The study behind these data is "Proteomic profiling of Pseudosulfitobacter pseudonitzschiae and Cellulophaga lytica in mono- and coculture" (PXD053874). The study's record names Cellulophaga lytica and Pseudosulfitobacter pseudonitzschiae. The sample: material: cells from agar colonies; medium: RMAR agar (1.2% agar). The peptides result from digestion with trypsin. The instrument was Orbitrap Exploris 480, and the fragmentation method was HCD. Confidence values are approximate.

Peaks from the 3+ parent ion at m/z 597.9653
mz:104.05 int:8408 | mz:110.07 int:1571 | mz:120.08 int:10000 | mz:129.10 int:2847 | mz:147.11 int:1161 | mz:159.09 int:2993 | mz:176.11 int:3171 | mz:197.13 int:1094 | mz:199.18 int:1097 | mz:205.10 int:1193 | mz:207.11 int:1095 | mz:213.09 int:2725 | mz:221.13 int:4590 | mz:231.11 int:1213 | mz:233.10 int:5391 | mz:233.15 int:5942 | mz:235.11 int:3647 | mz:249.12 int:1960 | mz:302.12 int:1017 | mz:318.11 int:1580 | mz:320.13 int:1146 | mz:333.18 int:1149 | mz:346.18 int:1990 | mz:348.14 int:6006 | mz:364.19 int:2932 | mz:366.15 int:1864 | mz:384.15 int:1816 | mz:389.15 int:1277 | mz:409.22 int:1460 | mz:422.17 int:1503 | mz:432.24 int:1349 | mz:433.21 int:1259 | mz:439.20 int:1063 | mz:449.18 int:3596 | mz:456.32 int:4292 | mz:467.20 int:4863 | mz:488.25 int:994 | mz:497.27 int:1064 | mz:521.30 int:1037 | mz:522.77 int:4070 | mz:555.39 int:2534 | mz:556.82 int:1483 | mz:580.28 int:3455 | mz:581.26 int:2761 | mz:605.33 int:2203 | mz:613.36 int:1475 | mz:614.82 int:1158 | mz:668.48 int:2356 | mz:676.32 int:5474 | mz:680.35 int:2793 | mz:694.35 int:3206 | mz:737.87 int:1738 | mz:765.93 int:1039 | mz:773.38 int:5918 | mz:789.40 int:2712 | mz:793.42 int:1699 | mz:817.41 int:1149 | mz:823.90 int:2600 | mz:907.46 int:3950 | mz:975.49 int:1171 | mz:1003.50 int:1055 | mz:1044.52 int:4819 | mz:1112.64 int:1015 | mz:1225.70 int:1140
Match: FKESIPDWIDEVGEK
Confidence: 0.99
Molecular formula: C82H122N18O27 | Calculated monoisotopic mass: 1790.8727 Da | Share of listed intensity explained: 23% | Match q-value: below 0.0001 | Neutral mass: 1790.874 Da
Fragment ions: 147.11 = y1, 333.18 = y3, 432.24 = y4, 676.32 = y6, 789.40 = y7, 975.49 = y8, 488.25 = y8 2+, 694.35 = y12 2+, 605.33 = b5, 817.41 = b7, 1003.50 = b8, 129.10 = y1-H2O, 120.08 = imm(F), 159.09 = imm(W)